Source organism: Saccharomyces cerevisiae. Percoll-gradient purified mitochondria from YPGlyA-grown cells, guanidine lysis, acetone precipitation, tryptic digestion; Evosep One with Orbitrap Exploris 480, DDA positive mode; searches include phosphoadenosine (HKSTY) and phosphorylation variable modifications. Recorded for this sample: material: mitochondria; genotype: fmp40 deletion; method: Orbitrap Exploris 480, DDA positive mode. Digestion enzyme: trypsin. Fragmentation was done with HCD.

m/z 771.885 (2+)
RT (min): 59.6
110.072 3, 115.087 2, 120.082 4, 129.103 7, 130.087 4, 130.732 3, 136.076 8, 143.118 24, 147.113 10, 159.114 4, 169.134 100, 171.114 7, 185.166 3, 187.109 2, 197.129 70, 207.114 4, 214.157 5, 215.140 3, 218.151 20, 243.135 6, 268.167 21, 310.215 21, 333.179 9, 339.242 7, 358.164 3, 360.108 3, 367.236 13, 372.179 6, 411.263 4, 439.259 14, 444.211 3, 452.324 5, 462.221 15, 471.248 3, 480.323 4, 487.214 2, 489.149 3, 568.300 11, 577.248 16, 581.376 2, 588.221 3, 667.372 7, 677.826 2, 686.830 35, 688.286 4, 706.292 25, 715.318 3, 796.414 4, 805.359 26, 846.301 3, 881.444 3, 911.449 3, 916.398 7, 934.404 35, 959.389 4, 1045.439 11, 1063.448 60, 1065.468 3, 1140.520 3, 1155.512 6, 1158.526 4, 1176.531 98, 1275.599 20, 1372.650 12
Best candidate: GLPVLEEVEDEDAK
How sure: very high, 99%
Modifications: none | Molecular formula: C66H107N15O27 | Calculated monoisotopic mass: 1541.7461 Da | Matched intensity: 91% | Cleavages seen: 12 of 13 | From protein: Probable electron transfer flavoprotein-ubiquinone oxidoreductase, mitochondrial (CIR2, Q08822) | Location: 417-430 | Protein's organism: Saccharomyces cerevisiae
Peak assignments: {"y1-H2O+": 129.103, "y1-NH3+": 130.087, "a2+": 143.118, "y1+": 147.113, "int PV-CO": 169.134, "b2+": 171.114, "int PV": 197.129, "int LE-CO": 215.140, "y2+": 218.151, "int LE": 243.135, "b3+": 268.167, "int LPV": 310.215, "y3+": 333.179, "a4+": 339.242, "int EEV": 358.164, "int DED": 360.108, "b4+": 367.236, "int LEE": 372.179, "int PVLE": 439.259, "y4-H2O+": 444.211, "a5+": 452.324, "y4+": 462.221, "int VLEE": 471.248, "b5+": 480.323, "int EDED": 489.149, "int PVLEE": 568.300, "y5+": 577.248, "int PVLEEV": 667.372, "y12-H2O++": 677.826, "y12++": 686.830, "y6-H2O+": 688.286, "y6+": 706.292, "y7+": 805.359, "y8-H2O+": 916.398, "y8+": 934.404, "y9-H2O+": 1045.439, "y9+": 1063.448, "y10-H2O+": 1158.526, "y10+": 1176.531, "y11+": 1275.599, "y12+": 1372.650}